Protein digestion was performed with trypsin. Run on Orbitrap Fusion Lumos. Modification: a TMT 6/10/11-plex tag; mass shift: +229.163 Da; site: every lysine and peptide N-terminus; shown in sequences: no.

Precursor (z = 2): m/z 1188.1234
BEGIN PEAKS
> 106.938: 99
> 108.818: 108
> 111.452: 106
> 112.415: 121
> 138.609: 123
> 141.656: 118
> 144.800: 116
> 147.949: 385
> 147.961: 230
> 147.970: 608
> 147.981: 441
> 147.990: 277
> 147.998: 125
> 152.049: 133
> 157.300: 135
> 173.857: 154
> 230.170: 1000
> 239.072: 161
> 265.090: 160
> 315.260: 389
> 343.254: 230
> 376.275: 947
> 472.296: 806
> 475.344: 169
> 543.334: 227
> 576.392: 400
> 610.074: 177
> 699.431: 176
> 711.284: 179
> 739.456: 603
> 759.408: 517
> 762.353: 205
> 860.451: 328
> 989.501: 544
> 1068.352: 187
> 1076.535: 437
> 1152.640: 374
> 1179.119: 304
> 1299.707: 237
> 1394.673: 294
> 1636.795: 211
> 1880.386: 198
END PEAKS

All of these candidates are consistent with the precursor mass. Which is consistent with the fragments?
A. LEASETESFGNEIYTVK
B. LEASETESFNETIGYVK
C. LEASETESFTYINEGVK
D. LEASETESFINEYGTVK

A
How many b and y ions does each candidate match? 15 for A, 11 for B, 11 for C and 12 for D.

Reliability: very strong
Assignments:
230.170  whole tag
315.260  a1
343.254  b1
376.275  y1
472.296  b2
475.344  y2
543.334  b3
576.392  y3
739.456  y4
759.408  b5
860.451  b6
989.501  b7
1076.535  b8
1152.640  y8
1179.119  p-H2O^2+
1299.707  y9
1394.673  b11
1636.795  b13